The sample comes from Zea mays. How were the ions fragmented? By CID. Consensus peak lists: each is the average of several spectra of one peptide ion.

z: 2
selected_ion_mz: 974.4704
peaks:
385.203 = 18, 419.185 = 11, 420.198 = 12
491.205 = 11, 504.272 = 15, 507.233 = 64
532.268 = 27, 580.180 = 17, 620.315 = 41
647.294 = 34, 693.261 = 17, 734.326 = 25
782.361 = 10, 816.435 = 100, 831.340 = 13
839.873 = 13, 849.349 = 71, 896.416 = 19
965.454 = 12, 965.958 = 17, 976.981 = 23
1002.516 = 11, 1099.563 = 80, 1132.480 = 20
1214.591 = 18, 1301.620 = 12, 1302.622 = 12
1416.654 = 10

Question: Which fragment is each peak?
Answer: 420.20 y4, 507.23 y5, 620.32 y6, 816.44 y8, 1002.52 y9, 1099.56 y10, 1214.59 y11, 1301.62 y12, 1416.65 y13, 782.36 y14++, 839.87 y15++, 896.42 y16++, 385.20 b4, 532.27 b5, 647.29 b6, 734.33 b7, 849.35 b8, 1132.48 b10, 831.34 b8-H2O, 504.27 a5, 965.45 parent-H2O++, 491.21 internal-IDFD, 965.96 parent-H2O++ isotope, 1302.62 y12 isotope

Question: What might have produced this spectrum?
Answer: GVIDFDSDPWPVISDSAK
Probability: 0.99